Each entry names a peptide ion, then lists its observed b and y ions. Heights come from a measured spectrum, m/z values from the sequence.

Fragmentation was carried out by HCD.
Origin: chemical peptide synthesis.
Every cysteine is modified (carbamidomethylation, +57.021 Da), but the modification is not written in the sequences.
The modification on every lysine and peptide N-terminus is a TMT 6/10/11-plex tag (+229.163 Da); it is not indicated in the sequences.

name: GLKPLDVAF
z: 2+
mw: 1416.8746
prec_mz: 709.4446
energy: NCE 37
mz_array: [166.086, 237.123, 287.192, 400.276, 484.339, 541.852, 591.387, 626.905, 661.356, 757.534, 1018.613, 1082.697]
intensity_array: [200, 100, 200, 300, 400, 10000, 1700, 1300, 100, 400, 100, 300]
label: ["y1", "y2", "b1", "b2", "b5 2+", "b6 2+", "b7 2+", "b8 2+", "y6", "b3", "y7", "b6"]

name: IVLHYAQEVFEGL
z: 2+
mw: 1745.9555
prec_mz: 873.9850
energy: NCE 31
mz_array: [132.102, 189.123, 318.166, 343.254, 442.323, 463.787, 465.234, 527.816, 555.407, 592.337, 641.871, 692.466, 715.406, 779.927, 855.529, 926.566, 1054.625, 1183.667, 1282.736]
intensity_array: [200, 100, 200, 400, 500, 1400, 200, 2800, 1000, 10000, 4900, 1300, 800, 1000, 1000, 1000, 300, 500, 400]
label: ["y1", "y2", "y3", "b1", "b2", "b6 2+", "y4", "b7 2+", "b3", "b8 2+", "b9 2+", "b4", "b10 2+", "b11 2+", "b5", "b6", "b7", "b8", "b9"]

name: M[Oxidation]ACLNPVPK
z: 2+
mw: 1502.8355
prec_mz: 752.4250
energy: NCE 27
mz_array: [376.276, 377.206, 448.243, 473.328, 608.273, 669.450, 721.357, 783.493, 835.400, 896.577, 1031.521, 1056.607, 1127.644]
intensity_array: [800, 700, 300, 10000, 500, 2800, 600, 1100, 2400, 400, 2700, 300, 500]
label: ["y1", "b1", "b2", "y2", "b3", "y4", "b4", "y5", "b5", "y6", "b7", "y7", "y8"]

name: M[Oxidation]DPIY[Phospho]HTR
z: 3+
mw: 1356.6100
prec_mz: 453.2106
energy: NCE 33
mz_array: [175.119, 207.116, 276.167, 328.631, 377.206, 385.173, 413.226, 433.700, 491.213, 492.233, 589.285, 656.255, 702.369, 769.339, 866.392, 945.399]
intensity_array: [1300, 1200, 1801, 1700, 600, 600, 3501, 9800, 500, 7598, 2500, 10000, 1000, 1801, 300, 200]
label: ["y1", "y3 2+", "y2", "y4 2+", "b1", "y5 2+", "y3", "y6 2+", "y7 2+", "b2", "b3", "y4", "b4", "y5", "y6", "b5"]

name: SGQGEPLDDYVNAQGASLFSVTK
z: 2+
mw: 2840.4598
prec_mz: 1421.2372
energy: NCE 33
mz_array: [317.202, 374.224, 376.276, 477.323, 502.282, 559.304, 576.392, 663.424, 688.346, 785.399, 810.492, 898.483, 923.576, 1010.608, 1013.510, 1077.568, 1081.646, 1128.537, 1138.667, 1266.725, 1291.600, 1337.763, 1390.669, 1451.806, 1504.712, 1550.874, 1575.749, 1703.807, 1713.937, 1828.964]
intensity_array: [1100, 500, 3899, 5200, 1899, 1100, 1700, 4099, 10000, 500, 2800, 1400, 1200, 2200, 4800, 300, 600, 4399, 2600, 1000, 1000, 1000, 1400, 1500, 700, 300, 400, 200, 700, 400]
label: ["b1", "b2", "y1", "y2", "b3", "b4", "y3", "y4", "b5", "b6", "y5", "b7", "y6", "y7", "b8", "y18 2+", "y8", "b9", "y9", "y10", "b10", "y11", "b11", "y12", "b12", "y13", "b13", "b14", "y14", "y15"]

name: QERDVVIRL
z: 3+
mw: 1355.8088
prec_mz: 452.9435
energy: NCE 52
mz_array: [132.102, 288.203, 322.190, 358.229, 379.703, 401.287, 429.238, 478.772, 487.271, 500.355, 599.424, 643.372, 714.451, 758.399]
intensity_array: [400, 5498, 1801, 6299, 10000, 1200, 1200, 200, 3201, 1200, 600, 100, 400, 500]
label: ["y1", "y2", "b3 2+", "b1", "b4 2+", "y3", "b5 2+", "b6 2+", "b2", "y4", "y5", "b3", "y6", "b4"]

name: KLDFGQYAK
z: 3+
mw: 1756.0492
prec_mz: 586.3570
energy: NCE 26
mz_array: [350.760, 376.276, 408.273, 447.313, 481.807, 510.318, 574.347, 610.376, 655.879, 691.398, 795.456, 942.525, 1057.552]
intensity_array: [200, 300, 10000, 300, 300, 100, 400, 300, 200, 100, 200, 3301, 100]
label: ["b2 2+", "y1", "b3 2+", "y2", "b4 2+", "b5 2+", "b6 2+", "y3", "b7 2+", "b8 2+", "y5", "y6", "y7"]

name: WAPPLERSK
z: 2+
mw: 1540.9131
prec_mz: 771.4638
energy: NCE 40
mz_array: [376.276, 416.250, 463.308, 479.798, 487.287, 528.324, 540.314, 563.843, 584.339, 619.409, 748.451, 794.476, 861.536, 923.519, 958.588, 1055.641, 1079.620, 1126.678]
intensity_array: [2400, 10000, 2000, 300, 6699, 2400, 300, 400, 300, 2100, 400, 300, 200, 500, 1801, 9600, 300, 4399]
label: ["y1", "b1", "y2", "y6 2+", "b2", "y7 2+", "b7 2+", "y8 2+", "b3", "y3", "y4", "b5", "y5", "b6", "y6", "y7", "b7", "y8"]

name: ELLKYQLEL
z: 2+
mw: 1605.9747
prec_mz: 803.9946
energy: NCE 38
mz_array: [261.145, 359.213, 471.823, 472.297, 553.355, 585.381, 617.384, 673.926, 738.447, 942.639, 1022.608, 1105.702, 1135.692, 1233.761, 1248.776]
intensity_array: [200, 4600, 3601, 3101, 2900, 2400, 10000, 4399, 4500, 600, 1100, 300, 600, 300, 600]
label: ["y2", "b1", "b4 2+", "b2", "b5 2+", "b3", "b6 2+", "b7 2+", "b8 2+", "b4", "y6", "b5", "y7", "b6", "y8"]

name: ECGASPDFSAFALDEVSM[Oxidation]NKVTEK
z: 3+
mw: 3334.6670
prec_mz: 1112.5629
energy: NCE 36
mz_array: [359.213, 376.276, 505.318, 519.243, 531.850, 576.265, 588.871, 606.366, 647.302, 705.434, 705.905, 734.334, 755.439, 819.960, 877.474, 946.414, 1043.069, 1062.692, 1093.482, 1176.735, 1180.514, 1195.638, 1251.551, 1398.620, 1410.803, 1469.657, 1582.741, 1697.768]
intensity_array: [2759, 5864, 1724, 1035, 690, 1724, 1379, 4482, 5518, 2413, 1035, 10000, 1035, 2413, 690, 9653, 690, 690, 2069, 1724, 2413, 690, 3794, 1724, 1035, 1035, 690, 1379]
label: ["b1", "y1", "y2", "b2", "y5 2+", "b3", "y6 2+", "y3", "b4", "y4", "y8 2+", "b5", "y9 2+", "y10 2+", "y11 2+", "b7", "y14 2+", "y5", "b8", "y6", "b9", "y17 2+", "b10", "b11", "y8", "b12", "b13", "b14"]

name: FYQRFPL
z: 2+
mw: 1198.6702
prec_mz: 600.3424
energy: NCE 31
mz_array: [229.155, 376.223, 377.239, 412.734, 486.269, 540.302, 668.361, 823.446, 824.462, 971.530]
intensity_array: [7100, 1700, 2200, 10000, 4900, 2400, 1899, 3999, 2100, 1100]
label: ["y2", "y3", "b1", "b4 2+", "b5 2+", "b2", "b3", "y6", "b4", "b5"]